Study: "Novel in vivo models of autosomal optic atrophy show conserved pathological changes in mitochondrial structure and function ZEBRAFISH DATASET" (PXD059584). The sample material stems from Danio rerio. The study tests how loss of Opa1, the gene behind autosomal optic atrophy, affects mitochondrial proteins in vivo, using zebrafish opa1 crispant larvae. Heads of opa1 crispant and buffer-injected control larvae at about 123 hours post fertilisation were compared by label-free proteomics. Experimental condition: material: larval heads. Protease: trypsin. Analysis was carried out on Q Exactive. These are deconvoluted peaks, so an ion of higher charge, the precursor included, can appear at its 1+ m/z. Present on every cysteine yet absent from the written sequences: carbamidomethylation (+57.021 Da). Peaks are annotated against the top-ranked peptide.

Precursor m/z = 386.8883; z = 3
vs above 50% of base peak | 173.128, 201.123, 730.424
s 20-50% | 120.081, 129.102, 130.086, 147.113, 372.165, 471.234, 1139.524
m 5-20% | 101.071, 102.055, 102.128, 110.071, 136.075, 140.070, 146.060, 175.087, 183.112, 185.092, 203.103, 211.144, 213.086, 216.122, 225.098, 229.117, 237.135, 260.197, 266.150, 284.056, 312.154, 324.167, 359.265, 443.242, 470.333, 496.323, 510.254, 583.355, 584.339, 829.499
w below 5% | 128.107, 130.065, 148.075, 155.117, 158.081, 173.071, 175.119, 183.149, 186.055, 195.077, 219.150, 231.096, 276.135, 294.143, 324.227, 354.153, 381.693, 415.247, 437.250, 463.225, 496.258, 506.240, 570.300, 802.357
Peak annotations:
* 102.055 = imm. E
* 110.071 = imm. H
* 120.081 = imm. F
* 129.102 = y1-H2O
* 130.086 = y1-NH3
* 147.113 = y1
* 201.123 = a2
* 203.103 = int ET-CO
* 213.086 = int ET-H2O
* 225.098 = int SH
* 229.117 = b2
* 231.096 = int ET
* 237.135 = int HV
* 260.197 = y2
* 312.154 = b3-H2O
* 324.167 = int SHV
* 354.153 = int FSH-H2O
* 359.265 = y3
* 372.165 = int FSH
* 415.247 = y7++
* 437.250 = int SHVL
* 471.234 = int VFSH
* 496.323 = y4
* 583.355 = y5
* 730.424 = y6
* 829.499 = y7
Likeliest peptide: VETVFSHVLK
ID confidence: 99%
Formula: C54H87N13O15 | Error: -1.2 ppm | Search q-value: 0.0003 | Species: Danio rerio | Measured neutral mass: 1157.643 Da